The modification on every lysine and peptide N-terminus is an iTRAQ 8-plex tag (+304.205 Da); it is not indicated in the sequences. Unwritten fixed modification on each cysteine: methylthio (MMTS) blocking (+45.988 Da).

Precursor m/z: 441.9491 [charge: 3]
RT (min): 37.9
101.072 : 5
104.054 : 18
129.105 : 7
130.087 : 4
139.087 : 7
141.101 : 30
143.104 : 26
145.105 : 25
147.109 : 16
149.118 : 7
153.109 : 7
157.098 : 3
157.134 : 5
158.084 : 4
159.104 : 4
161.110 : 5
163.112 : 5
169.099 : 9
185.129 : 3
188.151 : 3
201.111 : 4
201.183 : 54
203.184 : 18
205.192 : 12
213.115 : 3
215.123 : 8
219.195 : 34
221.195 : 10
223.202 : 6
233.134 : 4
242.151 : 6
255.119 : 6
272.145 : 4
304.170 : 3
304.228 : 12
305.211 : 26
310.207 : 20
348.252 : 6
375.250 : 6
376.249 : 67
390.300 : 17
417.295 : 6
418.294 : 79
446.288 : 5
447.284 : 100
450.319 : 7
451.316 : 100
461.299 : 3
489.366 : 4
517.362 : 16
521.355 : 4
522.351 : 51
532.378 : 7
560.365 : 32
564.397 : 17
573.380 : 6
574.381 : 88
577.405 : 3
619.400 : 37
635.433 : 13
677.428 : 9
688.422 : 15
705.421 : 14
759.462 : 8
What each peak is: y1 (451.316) | y2 (522.351) | y3 (619.400) | y3++ (310.207) | b1 (418.294) | b2 (517.362) | b3 (574.381) | b4 (705.421) | a1 (390.300) | a2 (489.366) | a4 (677.428) | immonium M (104.054) | intact tag (305.211)
ID: LVGMPAK
ID confidence: very high
Not ruled out: none found
Mods: only the fixed ones; Elemental formula: C46[13C]14H106N14[15N]2O14S; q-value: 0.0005; Protein: Stress-70 protein, mitochondrial (HSPA9, P38646); Residues: 100-106; Observed mass: 1322.825 Da; Residues the ladder does not order: none

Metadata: Taxonomy: Homo sapiens. Conditions of this sample: strain: Calu-3; material: cells. Digested with trypsin. Mass spectrometer used: TripleTOF 5600.